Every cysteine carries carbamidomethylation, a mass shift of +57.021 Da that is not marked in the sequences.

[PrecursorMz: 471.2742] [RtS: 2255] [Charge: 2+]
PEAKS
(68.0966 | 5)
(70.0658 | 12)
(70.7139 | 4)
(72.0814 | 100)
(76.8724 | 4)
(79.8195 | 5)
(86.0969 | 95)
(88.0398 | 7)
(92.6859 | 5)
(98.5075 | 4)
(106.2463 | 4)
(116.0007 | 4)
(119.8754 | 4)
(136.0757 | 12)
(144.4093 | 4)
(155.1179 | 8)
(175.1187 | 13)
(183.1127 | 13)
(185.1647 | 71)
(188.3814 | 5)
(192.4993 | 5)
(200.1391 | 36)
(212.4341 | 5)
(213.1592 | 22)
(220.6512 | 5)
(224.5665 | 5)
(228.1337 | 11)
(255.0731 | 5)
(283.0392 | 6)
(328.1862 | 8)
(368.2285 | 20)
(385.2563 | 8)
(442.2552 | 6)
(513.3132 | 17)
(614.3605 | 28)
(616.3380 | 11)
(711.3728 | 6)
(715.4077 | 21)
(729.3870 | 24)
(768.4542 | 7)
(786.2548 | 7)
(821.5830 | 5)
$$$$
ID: VLDTGAPIR
Confidence in the match: 99%
Other possibilities: -
Mods: none
Precursor neutral mass: 940.534 Da
Residues whose order the peaks leave open: V1-L2, G5-A6, P7-I8
Peak annotations: 70.07 [P immonium] | 72.08 [V immonium] | 86.10 [L/I immonium] | 88.04 [D immonium] | 175.12 [y1] | 185.16 [a2] | 213.16 [b2] | 328.19 [b3] | 368.23 [y3-17] | 385.26 [y3] | 513.31 [y5] | 614.36 [y6] | 711.37 [y7-18] | 729.39 [y7]

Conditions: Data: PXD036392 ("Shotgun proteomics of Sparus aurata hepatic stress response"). Biological source: Sparus aurata. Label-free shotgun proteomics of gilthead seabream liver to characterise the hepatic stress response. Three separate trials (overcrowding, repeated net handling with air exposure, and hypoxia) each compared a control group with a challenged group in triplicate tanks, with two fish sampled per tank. The sample: material: liver; trial: overcrowding; time: 54 days. The peptides result from digestion with trypsin. The instrument was Q Exactive.